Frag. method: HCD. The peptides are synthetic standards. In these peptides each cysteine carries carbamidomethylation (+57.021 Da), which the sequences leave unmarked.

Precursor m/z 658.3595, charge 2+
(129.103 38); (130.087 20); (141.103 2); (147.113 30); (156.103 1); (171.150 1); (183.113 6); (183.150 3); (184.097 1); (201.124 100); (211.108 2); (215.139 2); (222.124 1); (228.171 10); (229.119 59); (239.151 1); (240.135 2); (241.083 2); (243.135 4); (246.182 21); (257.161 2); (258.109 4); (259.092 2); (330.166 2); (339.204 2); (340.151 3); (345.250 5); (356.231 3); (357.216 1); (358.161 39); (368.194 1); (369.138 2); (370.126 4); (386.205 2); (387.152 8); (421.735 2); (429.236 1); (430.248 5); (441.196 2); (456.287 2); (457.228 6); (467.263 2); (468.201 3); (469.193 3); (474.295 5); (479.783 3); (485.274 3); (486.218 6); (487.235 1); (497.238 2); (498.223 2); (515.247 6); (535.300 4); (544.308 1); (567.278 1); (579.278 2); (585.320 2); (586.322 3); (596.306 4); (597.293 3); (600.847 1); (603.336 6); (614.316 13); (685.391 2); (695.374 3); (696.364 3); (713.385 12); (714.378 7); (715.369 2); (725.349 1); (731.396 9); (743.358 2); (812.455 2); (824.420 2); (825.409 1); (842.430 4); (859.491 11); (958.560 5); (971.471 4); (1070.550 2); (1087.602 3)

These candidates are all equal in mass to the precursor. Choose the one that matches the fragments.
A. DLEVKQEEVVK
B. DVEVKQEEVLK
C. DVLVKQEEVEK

A fits best. Per candidate, the matched b and y ions number 20 for A, 2 for B and 3 for C.

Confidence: 99%
Fragment annotation: {"129.103": "y1-18", "130.087": "y1-17", "147.113": "y1", "201.124": "a2", "211.108": "b2-18", "215.139": "internal-LE-28", "228.171": "y2-18", "229.119": "b2", "241.083": "internal-EE-18", "243.135": "internal-LE", "246.182": "y2", "257.161": "internal-KQ", "258.109": "internal-QE", "259.092": "internal-EE", "330.166": "a3", "339.204": "internal-EVK-18", "340.151": "b3-18", "345.250": "y3", "356.231": "internal-VKQ", "357.216": "internal-EVK", "358.161": "b3", "368.194": "internal-KQE-18", "386.205": "internal-KQE", "387.152": "internal-QEE", "421.735": "y7-17^2", "429.236": "a4", "430.248": "y7^2", "456.287": "y4-18", "457.228": "b4", "474.295": "y4", "479.783": "y8^2", "485.274": "internal-EVKQ", "486.218": "internal-QEEV", "515.247": "internal-KQEE", "535.300": "y9-18^2", "544.308": "y9^2", "585.320": "b5", "600.847": "y10^2", "603.336": "y5", "685.391": "a6", "695.374": "b6-18", "696.364": "b6-17", "713.385": "b6", "731.396": "y6", "824.420": "b7-18", "842.430": "b7", "859.491": "y7", "958.560": "y8", "971.471": "b8", "1087.602": "y9"}